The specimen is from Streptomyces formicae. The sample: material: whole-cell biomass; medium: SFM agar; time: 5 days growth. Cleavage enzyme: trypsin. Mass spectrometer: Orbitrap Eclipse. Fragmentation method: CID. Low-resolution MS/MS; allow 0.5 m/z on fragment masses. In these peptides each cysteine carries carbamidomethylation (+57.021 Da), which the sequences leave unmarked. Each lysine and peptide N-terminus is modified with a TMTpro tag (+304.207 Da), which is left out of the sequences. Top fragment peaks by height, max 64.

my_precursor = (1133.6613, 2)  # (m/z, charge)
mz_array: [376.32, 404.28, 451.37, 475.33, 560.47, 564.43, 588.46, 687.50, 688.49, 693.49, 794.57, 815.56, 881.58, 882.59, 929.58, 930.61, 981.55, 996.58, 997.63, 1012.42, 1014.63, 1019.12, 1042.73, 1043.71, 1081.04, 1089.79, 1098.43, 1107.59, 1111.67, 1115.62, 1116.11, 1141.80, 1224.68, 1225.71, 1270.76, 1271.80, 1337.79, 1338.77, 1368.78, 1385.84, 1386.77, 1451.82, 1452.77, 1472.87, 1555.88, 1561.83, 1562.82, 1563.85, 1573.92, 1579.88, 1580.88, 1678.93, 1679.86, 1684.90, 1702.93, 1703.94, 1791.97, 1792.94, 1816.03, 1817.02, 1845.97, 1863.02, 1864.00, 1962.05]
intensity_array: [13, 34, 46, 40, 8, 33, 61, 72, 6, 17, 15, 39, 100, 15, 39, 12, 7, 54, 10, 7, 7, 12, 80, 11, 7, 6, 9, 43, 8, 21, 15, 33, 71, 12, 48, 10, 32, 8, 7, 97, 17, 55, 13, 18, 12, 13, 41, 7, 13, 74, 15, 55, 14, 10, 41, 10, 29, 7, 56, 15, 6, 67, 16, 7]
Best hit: VALVQNLVEDSTELK - high
Formula: C88[13C]14H174N20[15N]4O32 | Calculated monoisotopic mass: 2265.3077 Da | Precursor error: +0.1 ppm | Taxon: Streptomyces formicae | Precursor neutral mass: 2265.308 Da | Order not fixed by the main ion series: none
Identified fragments: y_1 (451.37), y_2 (564.43), y_3 (693.49), y_4 (794.57), y_5 (881.58), y_6 (996.58), y_8 (1224.68), y_9 (1337.79), y_10 (1451.82), y_11 (1579.88), y_12 (1678.93), y_13 (1791.97), y_14 (1863.02), b_1 (404.28), b_2 (475.33), b_3 (588.46), b_4 (687.50), b_5 (815.56), b_6 (929.58), b_7 (1042.73), b_8 (1141.80), b_9 (1270.76), b_10 (1385.84), b_11 (1472.87), b_12 (1573.92), b_13 (1702.93), b_14 (1816.03), y_11-18 (1561.83), y_11-17 (1562.82), y_14-17 (1845.97), b_10-17 (1368.78), b_12-18 (1555.88), b_13-18 (1684.90), a_1 (376.32), a_3 (560.47), a_7 (1014.63), b_4 iso1 (688.49), y_5 iso1 (882.59), b_6 iso1 (930.61), y_6 iso1 (997.63), b_7 iso1 (1043.71), y_8 iso1 (1225.71), b_9 iso1 (1271.80), y_9 iso1 (1338.77), b_10 iso1 (1386.77), y_10 iso1 (1452.77), y_11-17 iso1 (1563.85), y_11 iso1 (1580.88), y_12 iso1 (1679.86), b_13 iso1 (1703.94), y_13 iso1 (1792.94), b_14 iso1 (1817.02), y_14 iso1 (1864.00)